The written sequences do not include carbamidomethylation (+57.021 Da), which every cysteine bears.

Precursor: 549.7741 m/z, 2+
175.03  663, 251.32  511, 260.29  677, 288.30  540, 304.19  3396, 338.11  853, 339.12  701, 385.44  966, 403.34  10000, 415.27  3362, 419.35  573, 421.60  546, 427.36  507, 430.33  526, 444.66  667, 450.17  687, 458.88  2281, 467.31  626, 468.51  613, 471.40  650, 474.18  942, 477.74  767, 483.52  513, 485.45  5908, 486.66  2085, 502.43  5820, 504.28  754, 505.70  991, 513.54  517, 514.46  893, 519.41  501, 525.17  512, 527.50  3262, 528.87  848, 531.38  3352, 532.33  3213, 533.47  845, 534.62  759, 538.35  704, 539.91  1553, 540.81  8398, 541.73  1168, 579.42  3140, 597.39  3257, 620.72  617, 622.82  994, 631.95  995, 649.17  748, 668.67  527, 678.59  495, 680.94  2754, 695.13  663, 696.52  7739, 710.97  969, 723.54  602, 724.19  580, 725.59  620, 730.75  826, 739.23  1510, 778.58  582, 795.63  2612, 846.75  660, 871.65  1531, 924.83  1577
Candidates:
1) (-17.03)-QASPTEVVER, 99%
Modified residues: cyclisation to pyroglutamate on the N-terminus
Elemental formula: C46H75N13O18
Monoisotopic mass: 1097.5353 Da
Precursor mass error: -1.5 ppm
Intensity explained: 48%
Cleavages seen: 5 of 9
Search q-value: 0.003
Stretches of unproven order: Q1-A2, P4-E6, E9-R10
Assigned peaks:
ion	m/z
y2	304.19
y3-H2O	385.44
y3	403.34
y7^2+	415.27
y8^2+	458.88
y4	502.43
parent-H2O^2+	540.81
b6-H2O	579.42
b6	597.39
b7	696.52
b8-NH3	778.58
b8	795.63

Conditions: The sample material stems from Homo sapiens. Recorded for this sample: extract: FLAG immunoprecipitate. The proteins were cleaved with trypsin. Which instrument? LTQ Orbitrap XL. Low-resolution MS/MS; allow 0.5 m/z on fragment masses.